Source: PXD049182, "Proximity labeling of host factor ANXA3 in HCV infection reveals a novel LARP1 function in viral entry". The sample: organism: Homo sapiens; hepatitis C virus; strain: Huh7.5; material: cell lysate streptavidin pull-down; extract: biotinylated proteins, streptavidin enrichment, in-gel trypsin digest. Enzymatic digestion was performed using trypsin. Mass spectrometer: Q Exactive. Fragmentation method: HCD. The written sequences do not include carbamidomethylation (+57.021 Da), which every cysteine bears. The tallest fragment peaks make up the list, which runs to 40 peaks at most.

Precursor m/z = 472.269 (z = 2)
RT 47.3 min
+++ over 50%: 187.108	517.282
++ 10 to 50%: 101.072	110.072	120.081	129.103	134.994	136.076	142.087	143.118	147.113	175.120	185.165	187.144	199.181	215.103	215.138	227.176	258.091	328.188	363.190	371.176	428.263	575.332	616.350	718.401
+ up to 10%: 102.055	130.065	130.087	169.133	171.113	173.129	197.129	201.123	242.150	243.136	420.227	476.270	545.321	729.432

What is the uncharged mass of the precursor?
Mass (neutral) 942.523 Da, computed as (m/z − 1.00728) × 2.

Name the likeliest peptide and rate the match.
DVLVPCLK [secure]

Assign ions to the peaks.
* 147.113 = y1
* 420.227 = y3
* 517.282 = y4
* 616.350 = y5
* 729.432 = y6
* 215.103 = b2
* 328.188 = b3
* 129.103 = y1-H2O
* 130.087 = y1-NH3
* 187.108 = a2
* 371.176 = internal PCL

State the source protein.
Next to BRCA1 gene 1 protein (NBR1, Q14596, Homo sapiens), residues 428 to 435.

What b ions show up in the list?
b2 and b3.

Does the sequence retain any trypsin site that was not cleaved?
There are none.

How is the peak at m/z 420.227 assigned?
Ion y3 is the peak at m/z 420.227: the last 3 residues (CLK), charge 1+.